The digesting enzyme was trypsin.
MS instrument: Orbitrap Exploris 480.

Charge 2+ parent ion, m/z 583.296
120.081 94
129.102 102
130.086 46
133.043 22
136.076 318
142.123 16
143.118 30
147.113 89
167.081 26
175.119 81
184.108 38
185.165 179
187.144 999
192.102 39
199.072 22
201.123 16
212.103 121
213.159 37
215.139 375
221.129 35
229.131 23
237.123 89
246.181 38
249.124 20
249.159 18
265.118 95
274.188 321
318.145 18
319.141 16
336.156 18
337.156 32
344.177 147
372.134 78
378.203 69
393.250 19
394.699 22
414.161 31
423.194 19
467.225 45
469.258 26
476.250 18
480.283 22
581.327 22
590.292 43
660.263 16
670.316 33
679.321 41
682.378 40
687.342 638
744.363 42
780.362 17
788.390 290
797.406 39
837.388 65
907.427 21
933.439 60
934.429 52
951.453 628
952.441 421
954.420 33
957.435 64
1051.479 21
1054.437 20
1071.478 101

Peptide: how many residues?
It has 10 residues.

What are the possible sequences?
TLYTPNSDVR 99%

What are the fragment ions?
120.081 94 ?
129.102 102 ?
130.086 46 ?
133.043 22 ?
136.076 318 imm Y
142.123 16 ?
143.118 30 ?
147.113 89 ?
167.081 26 ?
175.119 81 y1
184.108 38 int. PN-CO
185.165 179 ?
187.144 999 a2
192.102 39 ?
199.072 22 ?
201.123 16 ?
212.103 121 int. PN
213.159 37 ?
215.139 375 b2
221.129 35 ?
229.131 23 ?
237.123 89 int. YT-CO
246.181 38 ?
249.124 20 ?
249.159 18 ?
265.118 95 int. YT
274.188 321 y2
318.145 18 ?
319.141 16 ?
336.156 18 ?
337.156 32 ?
344.177 147 y6^2+
372.134 78 ?
378.203 69 b3
393.250 19 ?
394.699 22 y7^2+
414.161 31 int. PNSD
423.194 19 ?
467.225 45 y8-H2O^2+
469.258 26 ?
476.250 18 y4
480.283 22 ?
581.327 22 ?
590.292 43 y5
660.263 16 ?
670.316 33 y6-NH3
679.321 41 ?
682.378 40 ?
687.342 638 y6
744.363 42 ?
780.362 17 ?
788.390 290 y7
797.406 39 ?
837.388 65 ?
907.427 21 ?
933.439 60 y8-H2O
934.429 52 y8-NH3
951.453 628 y8
952.441 421 ?
954.420 33 ?
957.435 64 ?
1051.479 21 ?
1054.437 20 ?
1071.478 101 ?

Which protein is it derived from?
Complement C3 (LOC127354389, A0A8C4HN87), residues 138 to 147.

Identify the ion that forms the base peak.
The peak at m/z 187.144 is a2: the first 2 residues (TL), charge 1+, minus CO.

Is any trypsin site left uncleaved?
Missed sites: 0.

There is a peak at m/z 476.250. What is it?
mz=476.250; ion=y4; description=the last 4 residues (SDVR), charge 1+